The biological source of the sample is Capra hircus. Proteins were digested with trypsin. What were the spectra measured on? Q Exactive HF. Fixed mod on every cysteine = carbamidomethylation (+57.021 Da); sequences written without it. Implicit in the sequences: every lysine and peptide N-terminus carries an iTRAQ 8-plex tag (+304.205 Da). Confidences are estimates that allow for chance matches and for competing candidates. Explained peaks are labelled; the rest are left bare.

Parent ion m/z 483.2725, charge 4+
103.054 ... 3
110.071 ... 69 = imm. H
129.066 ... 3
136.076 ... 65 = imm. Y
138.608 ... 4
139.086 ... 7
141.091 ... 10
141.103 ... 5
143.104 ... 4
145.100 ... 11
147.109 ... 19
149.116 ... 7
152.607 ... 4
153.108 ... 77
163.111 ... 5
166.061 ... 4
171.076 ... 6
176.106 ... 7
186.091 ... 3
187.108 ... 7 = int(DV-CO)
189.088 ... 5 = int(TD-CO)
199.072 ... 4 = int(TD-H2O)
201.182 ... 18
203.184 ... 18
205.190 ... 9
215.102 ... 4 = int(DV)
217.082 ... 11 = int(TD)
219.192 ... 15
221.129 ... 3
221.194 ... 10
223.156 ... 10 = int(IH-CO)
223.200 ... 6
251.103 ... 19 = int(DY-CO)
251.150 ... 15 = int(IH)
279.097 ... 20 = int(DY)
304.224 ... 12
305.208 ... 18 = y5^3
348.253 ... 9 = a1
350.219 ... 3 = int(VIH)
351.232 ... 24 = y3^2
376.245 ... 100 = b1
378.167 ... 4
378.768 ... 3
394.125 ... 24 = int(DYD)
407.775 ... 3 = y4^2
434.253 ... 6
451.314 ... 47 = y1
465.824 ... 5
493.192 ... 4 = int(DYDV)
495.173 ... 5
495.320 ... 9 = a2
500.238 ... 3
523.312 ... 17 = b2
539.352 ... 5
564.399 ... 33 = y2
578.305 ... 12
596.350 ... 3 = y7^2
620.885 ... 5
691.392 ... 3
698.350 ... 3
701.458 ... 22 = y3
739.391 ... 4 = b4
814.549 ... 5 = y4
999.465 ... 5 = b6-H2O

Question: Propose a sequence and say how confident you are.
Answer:
1) AFTDYDVIHLK, probability 0.90

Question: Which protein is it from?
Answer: EGF domain-specific O-linked N-acetylglucosamine transferase (A0A8C2QZ74), residues 338 to 348; number of other genes with the same peptide: 1.

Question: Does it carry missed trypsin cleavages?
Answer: No missed cleavages.

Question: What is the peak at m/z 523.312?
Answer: The peak at m/z 523.312 comes from b2, that is, the first 2 residues (AF), charge 1+.

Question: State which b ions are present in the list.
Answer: b1, b2 and b4.